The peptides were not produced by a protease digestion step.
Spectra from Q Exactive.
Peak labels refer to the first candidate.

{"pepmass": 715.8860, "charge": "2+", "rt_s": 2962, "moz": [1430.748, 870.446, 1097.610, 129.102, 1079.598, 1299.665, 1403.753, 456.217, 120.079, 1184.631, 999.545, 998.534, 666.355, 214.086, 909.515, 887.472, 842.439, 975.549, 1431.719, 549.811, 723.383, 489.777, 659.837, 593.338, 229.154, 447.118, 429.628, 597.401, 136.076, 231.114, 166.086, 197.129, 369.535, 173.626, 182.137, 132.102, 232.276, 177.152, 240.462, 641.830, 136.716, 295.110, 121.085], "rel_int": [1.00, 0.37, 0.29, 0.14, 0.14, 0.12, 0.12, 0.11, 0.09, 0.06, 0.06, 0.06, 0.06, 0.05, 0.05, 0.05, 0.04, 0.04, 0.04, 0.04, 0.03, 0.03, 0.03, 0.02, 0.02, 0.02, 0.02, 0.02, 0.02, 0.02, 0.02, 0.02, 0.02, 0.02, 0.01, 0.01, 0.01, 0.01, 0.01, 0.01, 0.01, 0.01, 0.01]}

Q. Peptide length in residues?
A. It has 13 residues.

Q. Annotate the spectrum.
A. 132.102 = y1, 975.549 = y9, 456.217 = b4, 666.355 = b6, 723.383 = b7, 870.446 = b8, 998.534 = b9, 1097.610 = b10, 1184.631 = b11, 1299.665 = b12, 1079.598 = b10-H2O, 641.830 = b12-NH3++, 120.079 = immonium F, 999.545 = b9 isotope

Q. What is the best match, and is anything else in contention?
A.
1. SPRDPLGFKVSDL	0.99

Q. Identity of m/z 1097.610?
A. m/z 1097.610: b10, the first 10 residues (SPRDPLGFKV), charge 1+.

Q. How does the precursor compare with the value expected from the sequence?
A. The theoretical value, m/z 715.8855, yields a relative error of +0.6 ppm.